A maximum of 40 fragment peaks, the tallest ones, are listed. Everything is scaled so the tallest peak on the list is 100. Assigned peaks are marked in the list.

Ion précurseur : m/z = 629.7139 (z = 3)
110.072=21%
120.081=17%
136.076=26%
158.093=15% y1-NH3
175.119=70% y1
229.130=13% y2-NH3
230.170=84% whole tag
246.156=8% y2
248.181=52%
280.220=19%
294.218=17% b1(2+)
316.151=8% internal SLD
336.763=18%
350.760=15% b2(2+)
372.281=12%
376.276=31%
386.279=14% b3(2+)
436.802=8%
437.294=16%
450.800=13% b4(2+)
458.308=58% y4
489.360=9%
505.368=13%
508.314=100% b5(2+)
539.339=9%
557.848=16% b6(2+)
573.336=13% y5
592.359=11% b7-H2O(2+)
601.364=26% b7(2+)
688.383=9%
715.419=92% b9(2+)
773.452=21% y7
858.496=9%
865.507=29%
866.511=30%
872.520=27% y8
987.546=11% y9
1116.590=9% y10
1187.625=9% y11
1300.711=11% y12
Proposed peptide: [TMT6plex]-K[TMT6plex]LAEDVSLDVIAR [confident, 99%]
Molecular formula: C78[13C]8H149N19[15N]2O25
Theoretical neutral mass: 1886.1243 Da
Precursor mass error: -2.3 ppm
Matched intensity: 67%
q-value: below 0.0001
From protein: ATP-dependent zinc metalloprotease FtsH (ftsH, Q31PP7)
Residues: 361-373
Observed mass: 1886.120 Da
Residues whose order the peaks leave open: V10-I11

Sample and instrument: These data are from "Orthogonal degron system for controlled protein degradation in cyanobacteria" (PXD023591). In terms of species, the sample is from Synechococcus elongatus PCC 7942 = FACHB-805. Digestion protease: trypsin.